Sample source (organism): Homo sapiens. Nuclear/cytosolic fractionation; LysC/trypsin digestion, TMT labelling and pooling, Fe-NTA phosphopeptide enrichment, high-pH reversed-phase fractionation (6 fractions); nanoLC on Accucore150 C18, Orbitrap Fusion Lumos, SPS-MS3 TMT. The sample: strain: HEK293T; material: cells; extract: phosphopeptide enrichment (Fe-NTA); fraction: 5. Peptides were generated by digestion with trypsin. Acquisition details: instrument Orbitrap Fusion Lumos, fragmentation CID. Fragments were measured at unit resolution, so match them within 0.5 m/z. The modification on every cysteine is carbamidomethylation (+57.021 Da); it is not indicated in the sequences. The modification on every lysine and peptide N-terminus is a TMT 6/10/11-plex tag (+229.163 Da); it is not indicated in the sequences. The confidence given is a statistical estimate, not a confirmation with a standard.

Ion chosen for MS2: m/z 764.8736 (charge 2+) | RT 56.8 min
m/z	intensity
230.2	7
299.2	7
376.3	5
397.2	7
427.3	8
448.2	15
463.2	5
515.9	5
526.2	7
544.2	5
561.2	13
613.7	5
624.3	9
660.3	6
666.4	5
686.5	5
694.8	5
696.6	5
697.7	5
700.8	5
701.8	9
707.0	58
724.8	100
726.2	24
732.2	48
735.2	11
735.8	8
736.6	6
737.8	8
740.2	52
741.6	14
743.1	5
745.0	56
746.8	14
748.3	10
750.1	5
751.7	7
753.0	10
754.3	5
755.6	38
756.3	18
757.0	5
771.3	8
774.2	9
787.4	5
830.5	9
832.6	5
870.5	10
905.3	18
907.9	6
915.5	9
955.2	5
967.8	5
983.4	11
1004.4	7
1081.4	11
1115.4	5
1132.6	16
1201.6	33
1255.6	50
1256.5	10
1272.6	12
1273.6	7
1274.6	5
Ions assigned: [(448.2, "y4"), (561.2, "y5"), (660.3, "y6"), (905.3, "y8"), (1004.4, "y9"), (1132.6, "y10"), (397.2, "b1"), (624.3, "b3"), (1081.4, "b7"), (544.2, "y5-NH3"), (427.3, "b2-H3PO4"), (526.2, "b3-H3PO4"), (771.3, "b5-H3PO4"), (870.5, "b6-H3PO4"), (983.4, "b7-H3PO4"), (755.6, "precursor-H2O 2+")]
Rank 1: S[Phospho]QVMNVIGSER
Probability correct: 0.99
Modified residues: phosphorylation on S1 | Formula: C57[13C]4H107N17[15N]O23PS | Calculated mass: 1527.7319 Da | Precursor error: +0.5 ppm | Matched intensity: 21% | Backbone bonds with an ion: 6 of 10 | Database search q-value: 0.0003 | Protein: Dedicator of cytokinesis protein 1 (DOCK1, Q14185) | Residues: 1743-1753 | Organism: Homo sapiens | Observed mass: 1527.733 Da | Order not fixed by the main ion series: M4-N5, G8-R11